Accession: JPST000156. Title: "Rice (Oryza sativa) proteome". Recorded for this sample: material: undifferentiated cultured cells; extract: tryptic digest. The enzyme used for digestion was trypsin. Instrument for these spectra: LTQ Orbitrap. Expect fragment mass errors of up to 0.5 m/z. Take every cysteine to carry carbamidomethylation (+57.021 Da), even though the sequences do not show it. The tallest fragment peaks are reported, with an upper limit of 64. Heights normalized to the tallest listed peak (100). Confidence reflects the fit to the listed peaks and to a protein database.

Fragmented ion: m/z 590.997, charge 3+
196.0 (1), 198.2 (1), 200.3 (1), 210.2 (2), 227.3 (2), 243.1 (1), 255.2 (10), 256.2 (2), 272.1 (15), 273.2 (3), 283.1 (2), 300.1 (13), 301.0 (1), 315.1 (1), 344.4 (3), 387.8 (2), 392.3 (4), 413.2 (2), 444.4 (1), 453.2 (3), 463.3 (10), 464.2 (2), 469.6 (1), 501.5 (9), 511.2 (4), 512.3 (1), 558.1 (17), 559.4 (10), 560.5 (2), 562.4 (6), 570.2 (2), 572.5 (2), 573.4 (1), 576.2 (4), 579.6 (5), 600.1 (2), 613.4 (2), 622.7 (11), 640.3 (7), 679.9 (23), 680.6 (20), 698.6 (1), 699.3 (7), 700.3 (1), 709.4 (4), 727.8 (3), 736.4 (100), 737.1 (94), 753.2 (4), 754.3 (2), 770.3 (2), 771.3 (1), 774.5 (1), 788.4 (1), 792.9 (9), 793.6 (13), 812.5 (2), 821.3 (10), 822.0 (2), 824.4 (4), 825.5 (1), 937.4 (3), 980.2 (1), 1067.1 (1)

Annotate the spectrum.
| m/z | ion |
|---|---|
| 344.4 | y_6^2 |
| 387.8 | y_7^2 +S |
| 501.5 | y_9^2 +NI |
| 558.1 | y_10^2 +I |
| 622.7 | y_11^2 +E |
| 679.9 | y_12^2 +D |
| 736.4 | y_13^2 +I |
| 792.9 | y_14^2 +L |
| 300.1 | b_2 +WL |
| 770.3 | b_6 |
| 272.1 | a_2 |
| 771.3 | b_6 isotope |

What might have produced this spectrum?
  WLIDEINISKPFPAK 0.99

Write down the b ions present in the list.
b2 and b6.